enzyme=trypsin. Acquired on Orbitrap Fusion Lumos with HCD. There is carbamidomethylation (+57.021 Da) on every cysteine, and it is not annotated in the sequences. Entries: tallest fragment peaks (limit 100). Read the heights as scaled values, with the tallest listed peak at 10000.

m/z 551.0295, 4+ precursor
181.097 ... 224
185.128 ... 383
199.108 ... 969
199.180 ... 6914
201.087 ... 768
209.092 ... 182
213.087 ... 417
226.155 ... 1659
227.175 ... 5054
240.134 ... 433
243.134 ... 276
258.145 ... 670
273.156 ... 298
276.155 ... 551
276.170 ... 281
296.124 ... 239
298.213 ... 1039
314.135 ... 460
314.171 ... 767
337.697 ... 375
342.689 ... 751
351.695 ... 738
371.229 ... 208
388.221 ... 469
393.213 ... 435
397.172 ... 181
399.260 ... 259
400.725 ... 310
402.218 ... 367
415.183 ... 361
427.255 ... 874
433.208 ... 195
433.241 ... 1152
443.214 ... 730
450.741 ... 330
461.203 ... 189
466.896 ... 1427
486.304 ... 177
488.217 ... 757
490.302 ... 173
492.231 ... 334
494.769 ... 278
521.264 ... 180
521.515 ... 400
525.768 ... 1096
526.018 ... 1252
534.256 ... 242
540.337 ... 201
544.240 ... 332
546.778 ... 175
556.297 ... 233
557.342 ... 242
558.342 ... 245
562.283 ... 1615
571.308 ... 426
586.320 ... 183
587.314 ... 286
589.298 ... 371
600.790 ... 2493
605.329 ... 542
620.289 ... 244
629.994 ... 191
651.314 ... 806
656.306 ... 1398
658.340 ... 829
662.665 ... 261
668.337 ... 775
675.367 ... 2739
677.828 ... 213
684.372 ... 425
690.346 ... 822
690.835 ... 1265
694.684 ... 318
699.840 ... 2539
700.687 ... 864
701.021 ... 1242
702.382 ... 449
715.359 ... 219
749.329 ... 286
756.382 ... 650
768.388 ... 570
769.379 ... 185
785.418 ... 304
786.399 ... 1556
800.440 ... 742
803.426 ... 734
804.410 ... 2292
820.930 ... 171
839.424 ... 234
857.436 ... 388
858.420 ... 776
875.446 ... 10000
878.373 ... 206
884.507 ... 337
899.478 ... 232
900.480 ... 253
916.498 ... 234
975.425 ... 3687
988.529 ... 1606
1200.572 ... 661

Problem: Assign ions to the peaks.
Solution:
- b_2-H2O, 181.10
- b_2, 199.11
- y_2-H2O, 258.15
- y_2, 276.16
- b_3-H2O, 296.12
- b_3, 314.14
- b_7-H2O^2+, 393.21
- b_4-H2O, 397.17
- b_7^2+, 402.22
- b_4, 415.18
- b_8^2+, 450.74
- internal PDTF, 461.20
- y_12^3+, 466.90
- internal FKLP, 486.30
- y_8^2+, 488.22
- internal TFKL, 490.30
- y_4, 492.23
- y_18^4+, 525.77
- y_18^4+ M+1, 526.02
- b_5-H2O, 544.24
- parent-NH3^4+, 546.78
- internal PDTFK, 589.30
- y_10^2+, 600.79
- b_11-NH3^2+, 605.33
- y_5, 620.29
- y_16^3+, 629.99
- y_11^2+, 651.31
- y_17^3+, 668.34
- b_6, 690.35
- y_12-H2O^2+, 690.84
- y_12^2+, 699.84
- y_18^3+, 700.69
- y_18^3+ M+1, 701.02
- internal PDTFKL, 702.38
- y_6, 749.33
- y_13^2+, 756.38
- b_7-H2O, 785.42
- b_7-NH3, 786.40
- b_7, 803.43
- y_7, 878.37
- b_8, 900.48
- y_8, 975.43
- y_10, 1200.57

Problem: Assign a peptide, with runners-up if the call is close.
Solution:
1. TPDTFKLPTPKPEEQSEEK - 99%
Probable second peptide in the scan: ILAELEKSQA, 2+, precursor 551.31. Ions: b_2 227.18, b_3 298.21, b_4 427.26, y_4 433.24, b_5 540.34, y_5 562.28, y_6 675.37, y_7 804.41, y_8 875.45, b_8 884.51, y_9 988.53